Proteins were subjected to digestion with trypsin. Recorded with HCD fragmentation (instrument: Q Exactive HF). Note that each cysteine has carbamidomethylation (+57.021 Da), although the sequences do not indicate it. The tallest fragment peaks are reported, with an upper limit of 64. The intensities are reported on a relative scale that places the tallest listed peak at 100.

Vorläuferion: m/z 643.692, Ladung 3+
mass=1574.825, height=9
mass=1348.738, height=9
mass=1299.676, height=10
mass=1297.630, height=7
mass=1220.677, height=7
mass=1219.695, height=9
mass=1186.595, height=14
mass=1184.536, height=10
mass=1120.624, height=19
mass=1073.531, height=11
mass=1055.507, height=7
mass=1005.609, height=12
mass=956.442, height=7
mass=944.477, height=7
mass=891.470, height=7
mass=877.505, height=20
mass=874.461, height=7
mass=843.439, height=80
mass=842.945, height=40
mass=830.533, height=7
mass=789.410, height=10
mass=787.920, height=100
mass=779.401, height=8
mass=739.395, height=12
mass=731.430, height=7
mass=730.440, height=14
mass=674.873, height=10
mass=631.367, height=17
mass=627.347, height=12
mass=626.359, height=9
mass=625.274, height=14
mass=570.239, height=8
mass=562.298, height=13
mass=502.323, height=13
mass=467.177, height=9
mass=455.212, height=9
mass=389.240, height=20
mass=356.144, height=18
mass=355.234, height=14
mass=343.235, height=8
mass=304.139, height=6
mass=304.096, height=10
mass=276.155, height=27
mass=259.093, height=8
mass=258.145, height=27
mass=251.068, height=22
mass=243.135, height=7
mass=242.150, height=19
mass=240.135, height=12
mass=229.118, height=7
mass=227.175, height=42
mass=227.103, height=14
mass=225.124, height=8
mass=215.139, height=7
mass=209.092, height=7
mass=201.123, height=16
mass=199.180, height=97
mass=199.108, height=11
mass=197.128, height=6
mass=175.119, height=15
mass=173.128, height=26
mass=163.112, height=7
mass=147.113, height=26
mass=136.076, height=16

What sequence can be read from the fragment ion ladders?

The precursor has m/z 643.692 and charge 3+, which gives a neutral mass of 1928.054 Da.

y ladder, starting at 19.018 for water plus a proton, read from the C-terminus:
y1 147.113: +128.095 = K
y2 276.155: +129.042 = E
y3 389.240: +113.085 = L/I
y4 502.323: +113.083 = L/I
y5 631.367: +129.044 = E
y6 730.440: +99.073 = V
y7 877.505: +147.065 = F
y9 1120.624: +243.119 = perhaps D + K, or G + W, or R + S (order unknown)
y10 1219.695: +99.071 = V
y11 1348.738: +129.043 = E
y13 1574.825: +226.087 = perhaps E + P (order unknown)
What is left from the last y ion to MH+: 354.24 = an unread stretch

Start at 1.007 (a proton) and follow the b series from the N-terminus:
b2 227.175: +226.168 = possibly L/I + L/I
b3 355.234: +128.059 = Q

What the steps support is {226.168}Q{226.087}EV{243.119}FVELLEK; they leave the rest open. Leu and Ile weigh the same, so both are written L.

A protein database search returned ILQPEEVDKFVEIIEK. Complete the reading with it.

Gap 226.168 -> IL (226.168)
Gap 226.087 -> PE (226.095)
Gap 243.119 -> DK (243.122)
The peptide's calculated mass is 1928.051 Da.

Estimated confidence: 0.99
Peak identities:
y1 147.113
int PE-CO 199.108
a2 199.180
int EV-CO 201.123
int PE-H2O 209.092
int EI-CO 215.139
int EI-H2O 225.124
int PE 227.103
b2 227.175
int EV 229.118
int LQ 242.150
int EI 243.135
y2-H2O 258.145
int EE 259.093
y2 276.155
b3 355.234
int PEE 356.144
y3 389.240
int PEEV 455.212
y4 502.323
int PEEVD 570.239
y5 631.367
y11^2 674.873
y6 730.440
y12^2 739.395
y13-NH3^2 779.401
y13^2 787.920
y14-H2O^2 842.945
y14-NH3^2 843.439
y7 877.505
y9 1120.624
y10 1219.695
y11 1348.738
y13 1574.825